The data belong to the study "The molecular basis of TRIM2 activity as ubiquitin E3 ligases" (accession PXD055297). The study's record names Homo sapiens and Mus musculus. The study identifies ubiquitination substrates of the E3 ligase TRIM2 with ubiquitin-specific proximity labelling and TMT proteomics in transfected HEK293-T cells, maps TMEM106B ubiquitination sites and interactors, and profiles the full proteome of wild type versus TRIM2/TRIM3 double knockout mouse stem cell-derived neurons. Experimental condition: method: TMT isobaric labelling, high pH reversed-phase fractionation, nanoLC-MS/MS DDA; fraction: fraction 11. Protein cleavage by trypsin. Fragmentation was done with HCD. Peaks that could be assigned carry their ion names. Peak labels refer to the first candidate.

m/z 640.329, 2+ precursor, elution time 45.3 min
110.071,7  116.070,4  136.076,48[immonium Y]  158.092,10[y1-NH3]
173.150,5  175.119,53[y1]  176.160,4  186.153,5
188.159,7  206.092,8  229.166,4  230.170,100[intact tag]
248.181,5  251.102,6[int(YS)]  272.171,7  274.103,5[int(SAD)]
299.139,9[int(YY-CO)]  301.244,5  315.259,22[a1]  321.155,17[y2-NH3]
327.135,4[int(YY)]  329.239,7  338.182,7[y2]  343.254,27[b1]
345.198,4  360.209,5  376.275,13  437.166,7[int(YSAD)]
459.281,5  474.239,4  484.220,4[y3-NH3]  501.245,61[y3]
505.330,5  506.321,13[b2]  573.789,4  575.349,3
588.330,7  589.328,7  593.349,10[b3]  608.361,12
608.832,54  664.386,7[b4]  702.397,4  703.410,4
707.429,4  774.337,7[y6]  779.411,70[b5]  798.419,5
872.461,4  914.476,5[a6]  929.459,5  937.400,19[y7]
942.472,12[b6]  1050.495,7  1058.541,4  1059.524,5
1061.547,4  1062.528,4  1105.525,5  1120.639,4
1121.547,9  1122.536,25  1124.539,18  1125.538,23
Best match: (+229.16)-IYSADYYR (99%)
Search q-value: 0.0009; Observed mass: 1278.643 Da; Cleavage: one end was not made by the enzyme; Order taken from the database: none